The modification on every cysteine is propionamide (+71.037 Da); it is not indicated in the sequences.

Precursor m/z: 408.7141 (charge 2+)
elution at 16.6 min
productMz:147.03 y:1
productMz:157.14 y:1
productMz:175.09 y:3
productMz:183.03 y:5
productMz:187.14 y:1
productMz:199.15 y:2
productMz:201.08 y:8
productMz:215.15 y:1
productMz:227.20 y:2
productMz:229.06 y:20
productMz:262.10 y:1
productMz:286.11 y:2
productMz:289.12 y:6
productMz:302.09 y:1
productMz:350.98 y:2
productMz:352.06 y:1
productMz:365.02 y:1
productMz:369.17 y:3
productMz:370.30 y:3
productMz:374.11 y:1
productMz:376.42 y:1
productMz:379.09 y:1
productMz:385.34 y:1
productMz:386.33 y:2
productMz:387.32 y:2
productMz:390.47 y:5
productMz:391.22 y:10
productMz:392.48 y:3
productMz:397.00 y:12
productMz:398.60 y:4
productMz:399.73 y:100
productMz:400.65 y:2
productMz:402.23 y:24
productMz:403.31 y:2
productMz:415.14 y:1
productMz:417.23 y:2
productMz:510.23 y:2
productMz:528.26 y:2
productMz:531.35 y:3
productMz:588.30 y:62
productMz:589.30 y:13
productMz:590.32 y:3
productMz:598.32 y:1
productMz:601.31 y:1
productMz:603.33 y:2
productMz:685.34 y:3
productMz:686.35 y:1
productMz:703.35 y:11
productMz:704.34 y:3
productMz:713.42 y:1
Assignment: LDGELNR
Conf.: confident, 99%
Monoisotopic mass: 815.4137 Da
Cleavages seen: 6 of 6
Neutral mass: 815.414 Da
Order taken from the database: none
Fragment annotation: y1 175.09 | a2 201.08 | b2 229.06 | b3 286.11 | y2 289.12 | parent-H2O++ 399.73 | y3 402.23 | y3 iso1 403.31 | y4 531.35 | y5 588.30 | y5 iso1 589.30 | y6-H2O 685.34 | y6-H2O iso1 686.35 | y6 703.35 | y6 iso1 704.34

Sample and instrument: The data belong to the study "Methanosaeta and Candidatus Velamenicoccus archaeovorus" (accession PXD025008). The sample: run type: fraction series; organism: Methanosaeta and Candidatus Velamenicoccus archaeovorus (enrichment culture); material: cells; medium: methanogenic medium with limonene as carbon source; extract: 10 000 S pellet (10kS cells); fraction: gel slice 02. The digest was prepared with trypsin. Acquired on LTQ Orbitrap Velos with CID. MS2 resolution: low (0.5 m/z tolerance).